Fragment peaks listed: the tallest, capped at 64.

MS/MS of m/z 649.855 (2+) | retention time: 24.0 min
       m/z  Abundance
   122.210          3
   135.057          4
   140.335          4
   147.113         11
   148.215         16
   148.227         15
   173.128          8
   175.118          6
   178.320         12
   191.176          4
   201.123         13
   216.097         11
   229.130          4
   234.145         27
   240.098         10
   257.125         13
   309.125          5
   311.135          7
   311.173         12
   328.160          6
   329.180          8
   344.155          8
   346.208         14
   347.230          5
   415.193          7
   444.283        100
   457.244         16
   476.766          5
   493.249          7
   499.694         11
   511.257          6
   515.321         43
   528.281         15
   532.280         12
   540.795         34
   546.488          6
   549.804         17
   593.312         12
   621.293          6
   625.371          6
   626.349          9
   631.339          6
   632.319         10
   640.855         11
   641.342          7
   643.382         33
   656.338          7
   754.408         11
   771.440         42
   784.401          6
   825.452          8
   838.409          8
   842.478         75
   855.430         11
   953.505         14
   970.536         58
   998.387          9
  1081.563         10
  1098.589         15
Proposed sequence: LSQQAQQAPLSK
Confidence: secure, 99%
PTMs: none | Intensity explained: 81% | Backbone bonds with an ion: 11 of 11 | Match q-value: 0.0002 | Residues the ladder does not order: none
Fragment assignments: 444.283 is y4+ | 842.478 is y8+ | 970.536 is y9+ | 515.321 is y5+ | 771.440 is y7+ | 540.795 is y10-H2O++ | 643.382 is y6+ | 234.145 is y2+ | 549.804 is y10++ | 457.244 is b4+ | 528.281 is b5+ | 1098.589 is y10+ | 953.505 is y9-NH3+ | 201.123 is b2+ | 257.125 is int QQ | 311.173 is b3-H2O+ | 593.312 is y11++ | 216.097 is int SQ | 147.113 is y1+ | 754.408 is y7-NH3+ | 855.430 is b8+ | 640.855 is precursor-H2O++ | 1081.563 is y10-NH3+ | 626.349 is y6-NH3+ | 344.155 is int SQQ | 329.180 is b3+ | 173.128 is a2+ | 838.409 is b8-NH3+ | 825.452 is y8-NH3+ | 641.342 is precursor-NH3++ | 656.338 is b6+ | 415.193 is int SQQA | 625.371 is y6-H2O+ | 784.401 is b7+ | 328.160 is int QQA | 511.257 is b5-NH3+ | 476.766 is y9-H2O++ | 347.230 is y3+ | 229.130 is int QQ-CO

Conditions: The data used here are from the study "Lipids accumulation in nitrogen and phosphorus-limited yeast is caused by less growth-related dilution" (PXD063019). The study's record names Yarrowia lipolytica and Rhodotorula toruloides. Recorded for this sample: strain: IFO0880; material: cells; method: label-free data-dependent acquisition, Orbitrap Fusion Lumos. Protein digestion was performed with trypsin. Fragment ions were generated by HCD.